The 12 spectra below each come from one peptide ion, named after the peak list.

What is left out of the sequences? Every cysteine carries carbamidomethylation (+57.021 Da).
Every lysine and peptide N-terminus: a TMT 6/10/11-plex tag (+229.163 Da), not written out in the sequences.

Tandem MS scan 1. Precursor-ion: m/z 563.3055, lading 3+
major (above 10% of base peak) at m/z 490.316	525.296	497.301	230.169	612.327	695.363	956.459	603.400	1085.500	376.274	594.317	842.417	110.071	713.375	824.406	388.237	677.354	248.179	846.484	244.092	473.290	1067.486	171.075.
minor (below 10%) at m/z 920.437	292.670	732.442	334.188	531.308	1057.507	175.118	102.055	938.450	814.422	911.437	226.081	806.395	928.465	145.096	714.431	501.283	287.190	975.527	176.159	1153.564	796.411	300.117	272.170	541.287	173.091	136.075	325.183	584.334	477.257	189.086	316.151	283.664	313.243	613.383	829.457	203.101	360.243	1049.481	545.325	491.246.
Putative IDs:
  GTHSTENEINK, 99%
Modified residues: only the fixed ones
Bond coverage: 10 of 10
From protein: MIP18 family-like domain-containing protein (NEMVEDRAFT_v1g246622, A7SPP5)
Peak identities:
376.274,y1
490.316,y2
603.400,y3
732.442,y4
846.484,y5
975.527,y6
287.190,b1
388.237,b2
525.296,b3
612.327,b4
713.375,b5
842.417,b6
956.459,b7
1085.500,b8
473.290,y2-NH3
714.431,y4-H2O
829.457,y5-NH3
594.317,b4-H2O
695.363,b5-H2O
824.406,b6-H2O
938.450,b7-H2O
1067.486,b8-H2O
360.243,a2
497.301,a3
584.334,a4
814.422,a6
928.465,a7
1057.507,a8
171.075,internal-ST-H2O
189.086,internal-ST
226.081,internal-EN-H2O
244.092,internal-EN
102.055,Imm-E
110.071,Imm-H
230.169,whole tag

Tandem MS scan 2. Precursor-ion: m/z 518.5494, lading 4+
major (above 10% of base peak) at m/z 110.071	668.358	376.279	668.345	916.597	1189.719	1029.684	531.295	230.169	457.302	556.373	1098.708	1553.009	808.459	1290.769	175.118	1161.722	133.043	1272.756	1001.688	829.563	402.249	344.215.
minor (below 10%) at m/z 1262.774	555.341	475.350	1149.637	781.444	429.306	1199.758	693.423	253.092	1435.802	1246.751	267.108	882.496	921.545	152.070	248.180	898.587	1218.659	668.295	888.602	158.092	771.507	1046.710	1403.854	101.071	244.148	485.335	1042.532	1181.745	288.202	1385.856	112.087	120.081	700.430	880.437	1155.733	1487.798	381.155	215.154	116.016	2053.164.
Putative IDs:
  KLESLCTIHENIR, 99%
Modified residues: only the fixed ones
Bond coverage: 10 of 12
From protein: Coatomer subunit alpha (NEMVEDRAFT_v1g187173, A7S9A4)
Peak identities:
175.118,y1
288.202,y2
402.249,y3
531.295,y4
668.345,y5
781.444,y6
882.496,y7
1042.532,y8
829.563,b3
916.597,b4
1029.684,b5
1189.719,b6
1290.769,b7
1403.854,b8
158.092,y1-NH3
898.587,b4-H2O
1272.756,b7-H2O
1385.856,b8-H2O
693.423,b8-H2O^2+
888.602,a4
1001.688,a5
1161.722,a6
1262.774,a7
381.155,internal-HEN
110.071,Imm-H
112.087,Imm-R-NH3

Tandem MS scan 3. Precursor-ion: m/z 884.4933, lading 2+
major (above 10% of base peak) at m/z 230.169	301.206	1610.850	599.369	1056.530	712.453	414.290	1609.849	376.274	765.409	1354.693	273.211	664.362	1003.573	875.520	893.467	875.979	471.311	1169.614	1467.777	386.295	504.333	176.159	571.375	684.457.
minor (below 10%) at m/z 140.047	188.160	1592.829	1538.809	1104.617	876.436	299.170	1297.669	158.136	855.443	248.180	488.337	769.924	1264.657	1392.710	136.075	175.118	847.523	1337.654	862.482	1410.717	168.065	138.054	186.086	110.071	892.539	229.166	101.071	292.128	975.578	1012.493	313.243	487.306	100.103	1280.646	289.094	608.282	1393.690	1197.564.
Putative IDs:
  AIGQIYQTCQK, 99%
Modified residues: only the fixed ones
Bond coverage: 10 of 10
Peak identities:
376.274,y1
504.333,y2
664.362,y3
765.409,y4
893.467,y5
1056.530,y6
1169.614,y7
1297.669,y8
1354.693,y9
1467.777,y10
301.206,b1
414.290,b2
471.311,b3
599.369,b4
712.453,b5
875.520,b6
1003.573,b7
1104.617,b8
1264.657,b9
1392.710,b10
487.306,y2-NH3
876.436,y5-NH3
1280.646,y8-NH3
273.211,a1
386.295,a2
571.375,a4
684.457,a5
847.523,a6
975.578,a7
875.979,precursor-NH3^2+
186.086,internal-GQ
289.094,internal-CQ
292.128,internal-YQ
299.170,internal-IGQ
101.071,Imm-Q
136.075,Imm-Y
230.169,whole tag

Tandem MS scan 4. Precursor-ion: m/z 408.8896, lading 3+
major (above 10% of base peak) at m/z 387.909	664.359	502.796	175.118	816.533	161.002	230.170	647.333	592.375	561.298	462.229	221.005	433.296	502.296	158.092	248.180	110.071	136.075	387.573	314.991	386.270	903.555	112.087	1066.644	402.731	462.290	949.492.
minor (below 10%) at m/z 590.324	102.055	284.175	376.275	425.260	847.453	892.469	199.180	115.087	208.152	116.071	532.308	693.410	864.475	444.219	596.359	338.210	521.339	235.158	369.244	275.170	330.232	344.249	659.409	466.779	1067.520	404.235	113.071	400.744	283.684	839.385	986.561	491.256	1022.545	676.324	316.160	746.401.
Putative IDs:
  RYDVEGTR, 99%
Modified residues: only the fixed ones
Bond coverage: 7 of 7
From protein: Uncharacterized protein (NEMVEDRAFT_v1g239950, A7RQD5)
Peak identities:
175.118,y1
462.229,y4
561.298,y5
676.324,y6
839.385,y7
386.270,b1
275.170,b2^2+
664.359,b3
892.469,b5
949.492,b6
158.092,y1-NH3
316.160,y3-NH3
444.219,y4-H2O
532.308,b2-NH3
647.333,b3-NH3
746.401,b4-NH3
521.339,a2
864.475,a5
102.055,Imm-E
112.087,Imm-R-NH3
136.075,Imm-Y
230.170,whole tag

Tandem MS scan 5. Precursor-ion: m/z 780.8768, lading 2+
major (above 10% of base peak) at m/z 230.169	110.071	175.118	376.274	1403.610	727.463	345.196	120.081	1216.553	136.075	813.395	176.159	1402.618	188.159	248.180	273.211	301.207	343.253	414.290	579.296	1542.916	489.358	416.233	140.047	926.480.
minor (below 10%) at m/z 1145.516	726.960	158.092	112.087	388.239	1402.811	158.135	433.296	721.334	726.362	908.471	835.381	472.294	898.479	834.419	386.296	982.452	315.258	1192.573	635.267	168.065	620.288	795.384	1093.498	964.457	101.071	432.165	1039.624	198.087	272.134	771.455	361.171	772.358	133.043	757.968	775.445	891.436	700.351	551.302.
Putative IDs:
  DAYFSLWCNR, 99%
Modified residues: only the fixed ones
Bond coverage: 7 of 9
From protein: SAC domain-containing protein (NEMVEDRAFT_v1g241731, A7RZB6)
Peak identities:
175.118,y1
635.267,y4
835.381,y6
982.452,y7
1145.516,y8
1216.553,y9
345.196,b1
416.233,b2
579.296,b3
726.362,b4
813.395,b5
926.480,b6
158.092,y1-NH3
272.134,y2-NH3
432.165,y3-NH3
795.384,b5-H2O
908.471,b6-H2O
388.239,a2
551.302,a3
898.479,a6
772.358,precursor-NH3^2+
112.087,Imm-R-NH3
120.081,Imm-F
133.043,Imm-C(cam)
136.075,Imm-Y
230.169,whole tag

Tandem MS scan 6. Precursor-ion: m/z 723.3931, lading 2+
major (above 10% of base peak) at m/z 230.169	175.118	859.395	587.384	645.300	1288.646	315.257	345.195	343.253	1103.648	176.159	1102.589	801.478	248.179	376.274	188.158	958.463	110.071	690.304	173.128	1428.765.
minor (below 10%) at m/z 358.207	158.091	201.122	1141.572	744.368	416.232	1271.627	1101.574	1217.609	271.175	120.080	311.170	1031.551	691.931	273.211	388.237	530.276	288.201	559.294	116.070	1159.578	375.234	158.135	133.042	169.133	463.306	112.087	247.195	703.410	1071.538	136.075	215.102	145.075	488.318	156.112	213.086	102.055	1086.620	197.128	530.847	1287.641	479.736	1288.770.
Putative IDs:
  DANDVDVLSIR, 99%
Modified residues: only the fixed ones
Bond coverage: 10 of 10
Peak identities:
175.118,y1
288.201,y2
375.234,y3
488.318,y4
587.384,y5
801.478,y7
1101.574,y10
345.195,b1
416.232,b2
530.276,b3
645.300,b4
744.368,b5
859.395,b6
958.463,b7
1071.538,b8
158.091,y1-NH3
271.175,y2-NH3
358.207,y3-NH3
388.237,a2
173.128,internal-LS-CO
201.122,internal-LS
215.102,internal-DV
112.087,Imm-R-NH3
230.169,whole tag

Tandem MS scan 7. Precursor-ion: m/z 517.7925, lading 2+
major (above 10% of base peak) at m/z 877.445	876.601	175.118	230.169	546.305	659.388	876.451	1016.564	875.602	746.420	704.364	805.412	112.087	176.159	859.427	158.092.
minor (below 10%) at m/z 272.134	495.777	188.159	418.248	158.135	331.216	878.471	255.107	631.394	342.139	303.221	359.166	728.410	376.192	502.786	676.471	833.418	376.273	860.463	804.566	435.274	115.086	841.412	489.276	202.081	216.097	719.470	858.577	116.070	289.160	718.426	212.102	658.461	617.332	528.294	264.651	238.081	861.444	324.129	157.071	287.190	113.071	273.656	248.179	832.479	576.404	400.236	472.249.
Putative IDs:
  TSQLSNR, 99%
Modified residues: only the fixed ones
Bond coverage: 6 of 6
Peak identities:
175.118,y1
289.160,y2
376.192,y3
489.276,y4
617.332,y5
704.364,y6
331.216,b1
418.248,b2
546.305,b3
659.388,b4
746.420,b5
860.463,b6
158.092,y1-NH3
272.134,y2-NH3
359.166,y3-NH3
472.249,y4-NH3
400.236,b2-H2O
528.294,b3-H2O
728.410,b5-H2O
303.221,a1
631.394,a4
718.426,a5
112.087,Imm-R-NH3
230.169,whole tag

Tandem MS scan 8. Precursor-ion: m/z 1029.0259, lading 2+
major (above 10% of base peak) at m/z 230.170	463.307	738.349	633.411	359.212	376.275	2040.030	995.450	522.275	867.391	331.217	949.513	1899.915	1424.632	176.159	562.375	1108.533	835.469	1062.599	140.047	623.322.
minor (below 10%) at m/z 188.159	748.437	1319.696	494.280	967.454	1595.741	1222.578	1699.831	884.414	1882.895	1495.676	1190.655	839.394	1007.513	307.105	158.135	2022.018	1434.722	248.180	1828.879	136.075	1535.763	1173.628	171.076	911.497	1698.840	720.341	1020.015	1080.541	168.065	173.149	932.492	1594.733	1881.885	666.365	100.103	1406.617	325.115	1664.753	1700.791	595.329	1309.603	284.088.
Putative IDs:
  EYTDEQLNSDAVSK, 99%
Modified residues: only the fixed ones
Bond coverage: 13 of 13
From protein: peptidylprolyl isomerase (NEMVEDRAFT_v1g129106, A7SRS8)
Peak identities:
376.275,y1
463.307,y2
562.375,y3
633.411,y4
748.437,y5
835.469,y6
949.513,y7
1062.599,y8
1190.655,y9
1319.696,y10
1434.722,y11
1535.763,y12
1698.840,y13
359.212,b1
522.275,b2
623.322,b3
738.349,b4
867.391,b5
995.450,b6
1108.533,b7
1222.578,b8
1309.603,b9
1424.632,b10
1495.676,b11
1594.733,b12
932.492,y7-NH3
1173.628,y9-NH3
720.341,b4-H2O
1406.617,b10-H2O
1664.753,b13-NH3
331.217,a1
494.280,a2
595.329,a3
839.394,a5
967.454,a6
1080.541,a7
1020.015,precursor-H2O^2+
136.075,Imm-Y
230.170,whole tag
1699.831,y13 M+1

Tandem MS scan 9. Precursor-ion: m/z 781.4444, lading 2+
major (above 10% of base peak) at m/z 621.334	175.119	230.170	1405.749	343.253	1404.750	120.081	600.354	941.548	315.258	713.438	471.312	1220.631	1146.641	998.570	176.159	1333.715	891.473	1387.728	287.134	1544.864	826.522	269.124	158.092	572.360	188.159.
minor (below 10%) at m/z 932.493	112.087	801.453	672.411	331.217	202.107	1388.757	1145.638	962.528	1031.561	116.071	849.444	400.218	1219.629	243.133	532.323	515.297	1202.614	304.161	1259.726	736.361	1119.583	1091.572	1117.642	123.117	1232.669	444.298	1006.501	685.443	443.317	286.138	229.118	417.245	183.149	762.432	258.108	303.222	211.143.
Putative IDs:
  LQEILDGFIER, 99%
Modified residues: only the fixed ones
Bond coverage: 10 of 10
From protein: Eukaryotic translation initiation factor 5 (NEMVEDRAFT_v1g99103, A7RZU8)
Peak identities:
175.119,y1
304.161,y2
417.245,y3
621.334,y5
736.361,y6
849.444,y7
962.528,y8
1091.572,y9
1219.629,y10
343.253,b1
471.312,b2
600.354,b3
713.438,b4
826.522,b5
941.548,b6
998.570,b7
1145.638,b8
158.092,y1-NH3
287.134,y2-NH3
400.218,y3-NH3
315.258,a1
443.317,a2
572.360,a3
685.443,a4
1117.642,a8
229.118,internal-LD
243.133,internal-EI
258.108,internal-QE
286.138,internal-LDG
112.087,Imm-R-NH3
120.081,Imm-F
230.170,whole tag

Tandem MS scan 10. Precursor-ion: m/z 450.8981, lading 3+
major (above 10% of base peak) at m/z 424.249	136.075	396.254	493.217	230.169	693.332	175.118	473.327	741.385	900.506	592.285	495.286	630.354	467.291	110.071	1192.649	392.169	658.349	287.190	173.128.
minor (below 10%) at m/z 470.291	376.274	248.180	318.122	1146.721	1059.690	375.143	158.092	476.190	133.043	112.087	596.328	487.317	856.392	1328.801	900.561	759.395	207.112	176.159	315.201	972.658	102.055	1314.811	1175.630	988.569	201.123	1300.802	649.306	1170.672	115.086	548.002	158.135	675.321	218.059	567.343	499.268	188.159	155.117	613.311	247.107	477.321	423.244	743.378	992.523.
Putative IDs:
  GHAYTVTGCR, 99%
Modified residues: only the fixed ones
Bond coverage: 8 of 9
From protein: Uncharacterized protein (NEMVEDRAFT_v1g243450, A7S7W7)
Peak identities:
175.118,y1
392.169,y3
493.217,y4
592.285,y5
693.332,y6
856.392,y7
287.190,b1
424.249,b2
495.286,b3
658.349,b4
759.395,b5
158.092,y1-NH3
318.122,y2-NH3
375.143,y3-NH3
476.190,y4-NH3
675.321,y6-H2O
741.385,b5-H2O
396.254,a2
467.291,a3
630.354,a4
173.128,internal-TV-CO
201.123,internal-TV
218.059,internal-GC
110.071,Imm-H
112.087,Imm-R-NH3
133.043,Imm-C(cam)
136.075,Imm-Y
230.169,whole tag

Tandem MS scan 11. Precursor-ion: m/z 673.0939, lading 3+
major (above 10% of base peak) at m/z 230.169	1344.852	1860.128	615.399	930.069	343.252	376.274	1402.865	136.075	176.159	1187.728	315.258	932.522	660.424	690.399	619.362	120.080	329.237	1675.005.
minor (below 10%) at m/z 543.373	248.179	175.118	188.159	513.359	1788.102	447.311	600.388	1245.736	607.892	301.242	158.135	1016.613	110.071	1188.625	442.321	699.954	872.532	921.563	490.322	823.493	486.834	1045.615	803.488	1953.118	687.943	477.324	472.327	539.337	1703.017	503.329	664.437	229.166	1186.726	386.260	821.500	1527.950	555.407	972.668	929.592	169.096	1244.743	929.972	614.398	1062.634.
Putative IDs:
  IFEAIELKPAAK, 99%
Modified residues: only the fixed ones
Bond coverage: 10 of 11
From protein: Protein kinase C (NEMVEDRAFT_v1g245970, A7SL27)
Peak identities:
376.274,y1
447.311,y2
615.399,y4
486.834,y5^2+
543.373,y6^2+
607.892,y7^2+
664.437,y8^2+
699.954,y9^2+
1527.950,y10
1675.005,y11
343.252,b1
490.322,b2
619.362,b3
690.399,b4
803.488,b5
932.522,b6
1045.615,b7
1402.865,b8
821.500,b11^2+
315.258,a1
600.388,internal-ELK
120.080,Imm-F
230.169,whole tag

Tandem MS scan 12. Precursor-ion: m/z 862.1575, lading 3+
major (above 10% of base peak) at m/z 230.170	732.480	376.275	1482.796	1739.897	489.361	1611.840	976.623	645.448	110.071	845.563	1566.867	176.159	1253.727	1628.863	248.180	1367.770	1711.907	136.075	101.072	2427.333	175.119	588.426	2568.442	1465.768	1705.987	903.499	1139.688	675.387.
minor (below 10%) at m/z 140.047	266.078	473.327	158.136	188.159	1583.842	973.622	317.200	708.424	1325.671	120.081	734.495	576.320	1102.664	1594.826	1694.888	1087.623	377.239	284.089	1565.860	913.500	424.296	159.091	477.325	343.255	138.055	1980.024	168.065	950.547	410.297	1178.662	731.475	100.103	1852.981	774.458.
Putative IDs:
  FKLEYNNDEQISGVLK, 99%
Modified residues: only the fixed ones
Bond coverage: 15 of 15
From protein: Cytochrome P450 (NEMVEDRAFT_v1g202906, A7RVW5)
Peak identities:
376.275,y1
489.361,y2
588.426,y3
645.448,y4
732.480,y5
845.563,y6
973.622,y7
1102.664,y8
377.239,b1
734.495,b2
424.296,b3^2+
976.623,b4
1139.688,b5
1253.727,b6
1367.770,b7
1482.796,b8
1611.840,b9
1739.897,b10
1852.981,b11
675.387,b7-H2O^2+
1465.768,b8-NH3
1980.024,b13-NH3
1583.842,a9
1711.907,a10
101.072,Imm-Q
120.081,Imm-F
136.075,Imm-Y
230.170,whole tag

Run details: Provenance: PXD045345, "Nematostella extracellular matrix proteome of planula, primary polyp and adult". The biological material was derived from Nematostella vectensis. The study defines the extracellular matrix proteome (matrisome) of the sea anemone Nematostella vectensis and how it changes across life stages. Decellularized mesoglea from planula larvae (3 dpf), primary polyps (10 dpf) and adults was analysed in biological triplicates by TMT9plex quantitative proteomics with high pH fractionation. The proteins had been digested by trypsin. The spectra were recorded on Q Exactive.